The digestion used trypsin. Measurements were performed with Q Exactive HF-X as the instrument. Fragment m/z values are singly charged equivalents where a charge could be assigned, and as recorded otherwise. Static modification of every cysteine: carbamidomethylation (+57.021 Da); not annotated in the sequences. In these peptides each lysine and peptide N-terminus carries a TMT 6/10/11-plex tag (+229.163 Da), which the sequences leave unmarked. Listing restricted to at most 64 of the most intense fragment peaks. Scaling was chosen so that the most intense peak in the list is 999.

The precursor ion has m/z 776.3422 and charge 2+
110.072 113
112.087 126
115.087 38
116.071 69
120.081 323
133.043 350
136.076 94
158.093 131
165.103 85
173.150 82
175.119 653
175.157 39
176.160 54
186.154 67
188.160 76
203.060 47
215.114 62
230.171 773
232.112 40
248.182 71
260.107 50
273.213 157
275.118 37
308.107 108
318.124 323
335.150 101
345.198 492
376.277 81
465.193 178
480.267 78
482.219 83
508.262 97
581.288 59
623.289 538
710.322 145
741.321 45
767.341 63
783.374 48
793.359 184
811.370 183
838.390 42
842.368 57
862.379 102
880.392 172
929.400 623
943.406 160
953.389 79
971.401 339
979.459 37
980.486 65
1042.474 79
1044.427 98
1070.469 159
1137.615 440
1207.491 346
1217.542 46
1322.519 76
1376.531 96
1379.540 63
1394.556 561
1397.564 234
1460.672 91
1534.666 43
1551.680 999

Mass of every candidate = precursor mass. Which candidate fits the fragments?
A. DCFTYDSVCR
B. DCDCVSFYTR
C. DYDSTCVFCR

C, sequence DYDSTCVFCR.

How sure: 99%
Fragment matches:
ion	m/z
y1	175.12
y2	335.15
y3	482.22
y4	581.29
y5	741.32
y6	842.37
y7	929.40
y8	1044.43
y9	1207.49
b1	345.20
b2	508.26
b3	623.29
b4	710.32
b5	811.37
b6	971.40
b7	1070.47
b8	1217.54
y1-NH3	158.09
y2-NH3	318.12
b5-H2O	793.36
b6-H2O	953.39
a2	480.27
a5	783.37
a6	943.41
a7	1042.47
parent-H2O++	767.34
parent	1551.68
int(CV-CO)	232.11
int(CV)	260.11
int(FC)	308.11
imm(R-NH3)	112.09
imm(F)	120.08
imm(C(cam))	133.04
imm(Y)	136.08
cleaved tag	230.17